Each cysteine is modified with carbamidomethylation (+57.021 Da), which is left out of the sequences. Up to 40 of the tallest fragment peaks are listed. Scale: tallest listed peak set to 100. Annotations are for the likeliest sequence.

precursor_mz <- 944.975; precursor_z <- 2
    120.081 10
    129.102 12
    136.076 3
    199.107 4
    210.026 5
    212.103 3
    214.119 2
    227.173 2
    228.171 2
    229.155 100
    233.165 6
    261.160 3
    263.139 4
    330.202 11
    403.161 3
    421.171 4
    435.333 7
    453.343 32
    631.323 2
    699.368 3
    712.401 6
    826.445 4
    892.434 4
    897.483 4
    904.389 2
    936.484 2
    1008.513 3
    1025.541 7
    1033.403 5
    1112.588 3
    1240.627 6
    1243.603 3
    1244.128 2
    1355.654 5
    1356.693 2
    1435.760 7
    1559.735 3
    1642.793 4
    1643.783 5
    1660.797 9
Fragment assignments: 120.081 (imm(F)); 199.107 (int TP); 228.171 (b2); 229.155 (y2); 330.202 (y3); 421.171 (int N[Deamidated]GFT); 712.401 (b7); 826.445 (b8); 897.483 (b9); 1008.513 (b10-NH3); 1025.541 (b10); 1112.588 (b11); 1240.627 (b12); 1355.654 (b13); 1559.735 (b15); 1642.793 (b16-H2O); 1643.783 (b16-NH3); 1660.797 (b16)
Shortlist:
#1 VKEGANINAQSQN[Deamidated]GFTPL: 98%
Modified residues: deamidation on N13
Molecular formula: C81H129N23O29
Calculated monoisotopic mass: 1887.9327 Da
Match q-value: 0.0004
Protein: Ankyrin-2 (ANK2, Q01484)
Organism: Homo sapiens

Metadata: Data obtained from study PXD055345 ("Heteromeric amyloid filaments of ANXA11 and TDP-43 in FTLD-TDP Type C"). Sample origin: Homo sapiens. Sample details: material: prefrontal cortex, sarkosyl-insoluble filament extract; clinical group: FTLD-TDP type C; extract: sarkosyl-insoluble, chymotrypsin digest; fraction: 3. The protein sample was treated with chymotrypsin for digestion. Recorded with HCD fragmentation (instrument: Q Exactive Plus).